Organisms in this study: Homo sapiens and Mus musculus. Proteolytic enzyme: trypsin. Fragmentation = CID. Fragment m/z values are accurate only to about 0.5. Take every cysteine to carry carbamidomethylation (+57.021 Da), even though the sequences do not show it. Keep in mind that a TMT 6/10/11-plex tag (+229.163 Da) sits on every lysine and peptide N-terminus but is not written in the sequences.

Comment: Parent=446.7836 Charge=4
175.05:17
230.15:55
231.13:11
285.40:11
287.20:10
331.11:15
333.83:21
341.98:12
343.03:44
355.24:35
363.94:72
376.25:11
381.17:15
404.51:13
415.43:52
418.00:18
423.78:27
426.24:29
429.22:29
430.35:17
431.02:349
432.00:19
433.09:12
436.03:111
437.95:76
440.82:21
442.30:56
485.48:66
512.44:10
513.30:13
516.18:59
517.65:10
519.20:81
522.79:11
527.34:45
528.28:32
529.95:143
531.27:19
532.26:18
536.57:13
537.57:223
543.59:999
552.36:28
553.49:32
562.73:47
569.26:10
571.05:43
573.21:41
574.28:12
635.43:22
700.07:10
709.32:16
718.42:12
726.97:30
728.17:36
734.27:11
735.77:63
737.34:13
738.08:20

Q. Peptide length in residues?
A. 12 residues in total.

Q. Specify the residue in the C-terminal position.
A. R = arginine.

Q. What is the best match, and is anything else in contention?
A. TGGAGAGKPPKR
Assignment confidence: fairly high, 95%

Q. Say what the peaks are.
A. b4 at 516.18, b8 2+ at 529.95, b11 3+ at 537.57, y6 2+ at 571.05, b5 at 573.21, b5 13C at 574.28

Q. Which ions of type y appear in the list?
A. y6.

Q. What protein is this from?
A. Potassium voltage-gated channel subfamily KQT member 2 (Kcnq2, Q9Z351, Mus musculus), residues 59 to 70.